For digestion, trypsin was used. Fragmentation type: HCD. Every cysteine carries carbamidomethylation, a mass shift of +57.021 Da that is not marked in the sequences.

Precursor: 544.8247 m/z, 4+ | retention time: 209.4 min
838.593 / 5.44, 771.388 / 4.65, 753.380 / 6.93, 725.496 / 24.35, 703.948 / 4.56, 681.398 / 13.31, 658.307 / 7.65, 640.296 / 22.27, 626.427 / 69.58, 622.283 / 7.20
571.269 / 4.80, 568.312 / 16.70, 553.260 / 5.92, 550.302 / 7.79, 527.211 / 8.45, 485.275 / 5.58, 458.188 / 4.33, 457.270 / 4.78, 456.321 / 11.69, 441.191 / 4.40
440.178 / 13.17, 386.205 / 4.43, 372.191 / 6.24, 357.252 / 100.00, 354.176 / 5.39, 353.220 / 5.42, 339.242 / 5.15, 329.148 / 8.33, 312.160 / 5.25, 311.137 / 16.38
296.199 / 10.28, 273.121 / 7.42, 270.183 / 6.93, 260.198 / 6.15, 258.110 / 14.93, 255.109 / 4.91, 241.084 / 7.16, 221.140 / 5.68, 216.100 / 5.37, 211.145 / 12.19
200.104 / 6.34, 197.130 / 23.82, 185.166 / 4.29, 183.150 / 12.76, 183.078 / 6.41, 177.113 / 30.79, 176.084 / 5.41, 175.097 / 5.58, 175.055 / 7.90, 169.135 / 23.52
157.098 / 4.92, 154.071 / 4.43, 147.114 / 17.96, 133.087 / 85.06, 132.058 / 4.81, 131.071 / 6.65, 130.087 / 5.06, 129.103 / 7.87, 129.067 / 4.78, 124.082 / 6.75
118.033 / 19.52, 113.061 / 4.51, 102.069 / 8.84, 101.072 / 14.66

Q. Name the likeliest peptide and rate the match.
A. EAQELSLPVVGSQLVGLVPLK
Match probability: 0.99

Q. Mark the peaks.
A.
| m/z | ion |
|---|---|
| 357.252 | y3 |
| 626.427 | y6 |
| 725.496 | y7 |
| 197.130 | int PV |
| 169.135 | int PV-CO |
| 640.296 | b6-H2O |
| 147.114 | y1 |
| 568.312 | int PVVGSQ |
| 311.137 | b3-H2O |
| 258.110 | int QE |
| 101.072 | imm Q |
| 440.178 | b4-H2O |
| 183.150 | int LP-CO |
| 211.145 | int LP |
| 456.321 | y4 |
| 296.199 | int PVV |
| 329.148 | b3 |
| 129.103 | y1-H2O |
| 658.307 | b6 |
| 273.121 | int GSQ |
| 270.183 | int LVG |
| 753.380 | b7-H2O |
| 183.078 | b2-H2O |
| 200.104 | int AQ |
| 372.191 | int VGSQ |
| 260.198 | y2 |
| 553.260 | b5-H2O |
| 353.220 | int PVVG |
| 216.100 | int SQ |
| 339.242 | y3-H2O |
| 130.087 | y1-NH3 |
| 157.098 | int VG |
| 255.109 | int GSQ-H2O |
| 571.269 | b5 |
| 771.388 | b7 |
| 386.205 | int GSQL |
| 458.188 | b4 |

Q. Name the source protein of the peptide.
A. Formimidoyltransferase-cyclodeaminase (FTCD, O95954), residues 256 to 276.

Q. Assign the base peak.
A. The peak at m/z 357.252 belongs to y3, i.e. the last 3 residues (PLK), charge 1+.